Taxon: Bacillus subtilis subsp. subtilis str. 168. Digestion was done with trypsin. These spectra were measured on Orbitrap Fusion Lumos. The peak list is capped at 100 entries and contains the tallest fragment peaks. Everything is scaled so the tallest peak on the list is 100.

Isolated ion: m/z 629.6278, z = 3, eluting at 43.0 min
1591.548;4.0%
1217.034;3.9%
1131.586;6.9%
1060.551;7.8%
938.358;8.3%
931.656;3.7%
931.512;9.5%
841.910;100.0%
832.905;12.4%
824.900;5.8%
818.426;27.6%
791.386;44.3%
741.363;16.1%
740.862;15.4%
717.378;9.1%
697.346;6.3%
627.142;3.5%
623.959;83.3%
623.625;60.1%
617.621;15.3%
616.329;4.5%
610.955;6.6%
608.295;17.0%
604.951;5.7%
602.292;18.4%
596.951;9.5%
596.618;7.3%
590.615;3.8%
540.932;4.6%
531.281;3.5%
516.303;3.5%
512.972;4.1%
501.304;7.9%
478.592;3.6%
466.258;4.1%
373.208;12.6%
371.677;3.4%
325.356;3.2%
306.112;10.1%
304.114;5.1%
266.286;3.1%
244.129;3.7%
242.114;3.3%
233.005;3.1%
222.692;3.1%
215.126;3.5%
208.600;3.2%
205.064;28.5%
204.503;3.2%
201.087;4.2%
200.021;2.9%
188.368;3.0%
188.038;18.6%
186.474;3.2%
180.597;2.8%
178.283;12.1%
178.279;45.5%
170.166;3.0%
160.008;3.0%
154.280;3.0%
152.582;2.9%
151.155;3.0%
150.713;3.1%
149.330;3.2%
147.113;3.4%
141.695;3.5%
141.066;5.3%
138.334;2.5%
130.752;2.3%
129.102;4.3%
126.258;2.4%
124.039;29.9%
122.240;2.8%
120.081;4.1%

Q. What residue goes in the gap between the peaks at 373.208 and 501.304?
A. Spacing 128.096 -> lysine (K), residue mass 128.095.

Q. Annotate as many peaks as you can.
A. 120.081: immonium F | 129.102: y(1)-H2O | 141.066: b(2)-CH4SO | 147.113: y(1) | 201.087: internal AE | 205.064: b(2) | 242.114: b(3)-CH4SO | 244.129: internal DK | 304.114: internal TSD | 306.112: b(3) | 373.208: y(3) | 466.258: y(8)²⁺ | 501.304: y(4) | 608.295: precursor-CH4SO³⁺ | 616.329: y(5) | 623.625: precursor-H2O³⁺ | 623.959: precursor-H2O³⁺ M+1 | 697.346: y(12)²⁺ | 717.378: y(6) | 740.862: y(13)²⁺ | 741.363: y(13)²⁺ M+1 | 791.386: y(14)²⁺ | 818.426: y(7) | 832.905: y(15)-H2O²⁺ | 841.910: y(15)²⁺ | 931.512: y(8) | 938.358: b(9)-H2O | 1060.551: y(9) | 1131.586: y(10)

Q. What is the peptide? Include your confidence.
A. GM[+15.9949]TTSDFAEITTDKPEK
Estimated confidence: 99%
Close rivals: nothing close

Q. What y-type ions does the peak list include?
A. y1, y3, y4, y5, y6, y7, y8, y9, y10, y12, y13, y14 and y15.